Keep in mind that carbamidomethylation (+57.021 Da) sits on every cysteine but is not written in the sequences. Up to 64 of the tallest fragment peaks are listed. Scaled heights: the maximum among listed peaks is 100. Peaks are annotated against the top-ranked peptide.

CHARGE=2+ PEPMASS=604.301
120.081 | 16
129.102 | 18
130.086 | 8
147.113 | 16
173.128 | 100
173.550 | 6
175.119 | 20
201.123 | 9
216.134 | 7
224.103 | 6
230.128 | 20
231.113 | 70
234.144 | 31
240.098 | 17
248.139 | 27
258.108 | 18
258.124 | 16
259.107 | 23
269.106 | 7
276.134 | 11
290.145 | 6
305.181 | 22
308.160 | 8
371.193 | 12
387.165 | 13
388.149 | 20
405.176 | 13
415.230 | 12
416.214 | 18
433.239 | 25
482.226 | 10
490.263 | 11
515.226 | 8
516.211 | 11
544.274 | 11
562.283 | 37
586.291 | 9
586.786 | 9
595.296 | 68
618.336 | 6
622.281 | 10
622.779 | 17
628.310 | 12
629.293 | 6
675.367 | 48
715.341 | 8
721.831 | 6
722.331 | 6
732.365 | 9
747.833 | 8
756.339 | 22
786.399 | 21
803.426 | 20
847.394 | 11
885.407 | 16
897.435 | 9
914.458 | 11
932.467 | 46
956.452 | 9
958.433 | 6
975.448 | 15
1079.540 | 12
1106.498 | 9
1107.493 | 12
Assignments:
m/z 147.113: y1 +K
m/z 234.144: y2 +S
m/z 305.181: y3 +A
m/z 433.239: y4 +Q
m/z 562.283: y5 +E
m/z 675.367: y6 +L
m/z 803.426: y7 +Q
m/z 932.467: y8 +E
m/z 1079.540: y9 +F
m/z 276.134: b2 +QF
m/z 405.176: b3 +E
m/z 129.102: y1-H2O
m/z 130.086: y1-NH3
m/z 216.134: y2-H2O
m/z 415.230: y4-H2O
m/z 416.214: y4-NH3
m/z 544.274: y5-H2O
m/z 786.399: y7-NH3
m/z 914.458: y8-H2O
m/z 258.124: b2-H2O
m/z 259.107: b2-NH3
m/z 387.165: b3-H2O
m/z 388.149: b3-NH3
m/z 515.226: b4-H2O
m/z 516.211: b4-NH3
m/z 628.310: b5-H2O
m/z 629.293: b5-NH3
m/z 885.407: b7-H2O
m/z 956.452: b8-H2O
m/z 248.139: a2
m/z 595.296: p-H2O^2
m/z 240.098: internal EQ-H2O
m/z 258.108: internal EQ
m/z 371.193: internal EQL
m/z 120.081: immonium F
Sequence: QFEQLEQASK [confident]
Modified residues: none; Molecular formula: C52H82N14O19; Calculated monoisotopic mass: 1206.5881 Da

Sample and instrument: enzyme=trypsin. The instrument was Orbitrap Fusion.